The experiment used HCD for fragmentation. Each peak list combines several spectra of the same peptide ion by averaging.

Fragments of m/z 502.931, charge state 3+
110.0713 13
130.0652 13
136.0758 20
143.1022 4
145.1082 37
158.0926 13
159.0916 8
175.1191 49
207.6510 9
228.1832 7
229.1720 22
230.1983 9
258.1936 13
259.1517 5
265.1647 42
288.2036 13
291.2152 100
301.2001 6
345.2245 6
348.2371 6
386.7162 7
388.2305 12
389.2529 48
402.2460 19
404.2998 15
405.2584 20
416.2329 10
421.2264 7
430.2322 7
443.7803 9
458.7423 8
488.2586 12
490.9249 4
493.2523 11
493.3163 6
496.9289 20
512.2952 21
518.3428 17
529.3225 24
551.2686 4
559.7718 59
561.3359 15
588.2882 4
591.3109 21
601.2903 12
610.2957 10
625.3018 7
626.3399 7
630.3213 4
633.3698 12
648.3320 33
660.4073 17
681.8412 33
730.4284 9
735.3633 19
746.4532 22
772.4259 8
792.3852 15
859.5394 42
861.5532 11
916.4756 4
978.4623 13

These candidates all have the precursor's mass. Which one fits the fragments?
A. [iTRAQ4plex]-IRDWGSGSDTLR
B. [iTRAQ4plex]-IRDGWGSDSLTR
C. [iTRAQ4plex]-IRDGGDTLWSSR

Answer: A
b and y ion matches: 20 for A, 15 for B and 9 for C.

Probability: 0.99
Identified fragments:
ion	m/z
b9++	559.7718
y1	175.1191
y3	389.2529
b3++	265.1647
intact tag	145.1082
y6	648.3320
b3	529.3225
b3-NH3	512.2952
y5	591.3109
precursor-H2O+++	496.9289
y7	735.3633
y8	792.3852
y9	978.4623
y2	288.2036
y1-NH3	158.0926
b1	258.1936
b10-H2O++	601.2903
b8-H2O++	493.2523
b10++	610.2957
a1	230.1983
b2++	207.6510
immonium W	159.0916
b7++	458.7423
b5	772.4259
b6-H2O++	421.2264
y11++	625.3018
b5++	386.7162
b6++	430.2322
y6-H2O	630.3213
b7	916.4756